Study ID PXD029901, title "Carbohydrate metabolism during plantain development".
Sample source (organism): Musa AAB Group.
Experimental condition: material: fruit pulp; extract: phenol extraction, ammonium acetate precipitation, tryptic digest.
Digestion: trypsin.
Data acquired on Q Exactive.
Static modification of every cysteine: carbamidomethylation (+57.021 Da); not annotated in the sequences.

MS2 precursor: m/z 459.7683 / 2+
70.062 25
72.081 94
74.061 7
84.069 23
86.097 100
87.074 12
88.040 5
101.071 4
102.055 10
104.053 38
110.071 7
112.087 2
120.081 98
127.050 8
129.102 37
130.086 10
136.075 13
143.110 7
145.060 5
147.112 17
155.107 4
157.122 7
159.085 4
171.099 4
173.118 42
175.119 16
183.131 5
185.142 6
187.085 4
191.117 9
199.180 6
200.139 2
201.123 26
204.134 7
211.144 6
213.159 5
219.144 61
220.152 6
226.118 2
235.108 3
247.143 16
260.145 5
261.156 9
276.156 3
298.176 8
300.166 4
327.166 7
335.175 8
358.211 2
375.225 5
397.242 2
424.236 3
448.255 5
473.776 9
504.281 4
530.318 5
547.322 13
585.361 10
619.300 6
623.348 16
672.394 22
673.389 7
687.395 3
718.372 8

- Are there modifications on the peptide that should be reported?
  None.

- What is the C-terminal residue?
  K = lysine.

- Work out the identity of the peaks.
  147.11 y1 +K; 276.16 y2 +E; 375.23 y3 +V; 585.36 y5 +PL; 672.39 y6 +S; 247.14 b2 +VF; 129.10 y1-H2O; 130.09 y1-NH3; 211.14 internal PL; 213.16 internal LV; 235.11 internal FS; 298.18 internal SPL; 397.24 internal SPLV; 72.08 Imm-V; 86.10 Imm-L/I; 102.06 Imm-E; 120.08 Imm-F

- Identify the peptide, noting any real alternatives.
  1. VFSPLVEK [98%]

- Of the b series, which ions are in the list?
  b2.

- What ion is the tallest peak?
  m/z 86.097 is identified as Imm-L/I, representing the immonium ion of leucine or isoleucine.